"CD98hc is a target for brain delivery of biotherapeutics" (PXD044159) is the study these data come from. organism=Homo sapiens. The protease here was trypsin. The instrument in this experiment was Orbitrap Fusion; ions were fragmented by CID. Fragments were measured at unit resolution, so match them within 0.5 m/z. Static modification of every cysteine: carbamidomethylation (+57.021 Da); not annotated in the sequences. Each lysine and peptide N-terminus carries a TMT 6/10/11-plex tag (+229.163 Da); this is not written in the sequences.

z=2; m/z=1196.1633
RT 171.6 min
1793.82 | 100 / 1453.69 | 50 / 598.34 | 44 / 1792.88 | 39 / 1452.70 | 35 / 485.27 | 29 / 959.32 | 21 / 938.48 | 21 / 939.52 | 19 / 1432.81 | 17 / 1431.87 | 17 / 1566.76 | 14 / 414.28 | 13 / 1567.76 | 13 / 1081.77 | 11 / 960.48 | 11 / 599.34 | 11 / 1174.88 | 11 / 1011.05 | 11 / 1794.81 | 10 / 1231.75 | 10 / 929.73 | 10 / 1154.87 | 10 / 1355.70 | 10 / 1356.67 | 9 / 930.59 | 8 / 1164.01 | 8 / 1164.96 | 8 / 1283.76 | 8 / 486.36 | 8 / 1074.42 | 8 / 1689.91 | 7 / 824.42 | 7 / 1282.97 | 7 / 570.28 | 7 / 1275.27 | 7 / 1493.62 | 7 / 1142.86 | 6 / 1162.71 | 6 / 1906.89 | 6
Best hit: LAALPENPPAIDWAYYK picked at isotope +1 (likely) or LAALPEN(+0.98)PPAIDWAYYK (long shot)
A deamidated peptide is hard to tell from a heavier isotope of the unmodified one.
From protein: ATP synthase peripheral stalk subunit d, mitochondrial (ATP5PD, O75947)
Neutral mass: 2390.312 Da (M+1 peak)
Ion assignments under the best match:
  414.28 b2
  485.27 b3
  486.36 b3 13C
  570.28 a4
  598.34 b4
  599.34 b4 13C
  824.42 b6
  938.48 b7
  959.32 y5
  960.48 y5 13C
  1074.42 y6
  1355.70 y9
  1356.67 y9 13C
  1431.87 b12
  1432.81 b12 13C
  1452.70 y10
  1566.76 y11
  1567.76 y11 13C
  1792.88 y13